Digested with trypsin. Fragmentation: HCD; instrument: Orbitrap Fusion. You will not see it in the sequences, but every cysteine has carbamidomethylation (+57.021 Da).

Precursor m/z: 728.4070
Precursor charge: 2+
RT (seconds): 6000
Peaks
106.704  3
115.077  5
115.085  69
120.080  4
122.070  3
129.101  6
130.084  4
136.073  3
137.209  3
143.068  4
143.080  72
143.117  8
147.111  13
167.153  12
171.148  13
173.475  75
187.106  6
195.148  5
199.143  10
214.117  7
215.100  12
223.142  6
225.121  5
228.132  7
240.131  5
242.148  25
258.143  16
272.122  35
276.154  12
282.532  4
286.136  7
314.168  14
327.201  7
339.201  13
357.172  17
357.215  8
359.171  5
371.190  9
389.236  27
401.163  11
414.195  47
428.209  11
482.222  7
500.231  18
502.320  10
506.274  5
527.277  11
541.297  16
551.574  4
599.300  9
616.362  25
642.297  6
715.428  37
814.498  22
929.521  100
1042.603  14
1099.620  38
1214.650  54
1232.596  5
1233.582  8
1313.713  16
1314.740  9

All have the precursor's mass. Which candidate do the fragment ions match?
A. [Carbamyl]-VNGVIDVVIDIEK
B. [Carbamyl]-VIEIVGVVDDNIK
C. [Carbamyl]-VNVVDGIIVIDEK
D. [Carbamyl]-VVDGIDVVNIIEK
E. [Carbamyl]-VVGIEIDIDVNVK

D.

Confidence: 90%
Identified fragments: 929.521 = y8; 143.080 = b1; 115.085 = a1; 1214.650 = y11; 414.195 = b4; 1099.620 = y10; 715.428 = y6; 272.122 = int VDG; 389.236 = y3; 242.148 = b2; 616.362 = y5; 814.498 = y7; 357.172 = b3; 1313.713 = y12; 258.143 = y2-H2O; 1042.603 = y9; 314.168 = int DVV; 147.111 = y1; 171.148 = int VV-CO; 215.100 = int VD; 276.154 = y2; 527.277 = b5; 428.209 = int DVVN; 401.163 = int DGID; 502.320 = y4; 199.143 = int VV; 228.132 = int NI; 214.117 = int VN; 327.201 = int VNI; 286.136 = int DGI; 642.297 = b6; 187.106 = int VD-CO; 129.101 = y1-H2O; 130.084 = y1-NH3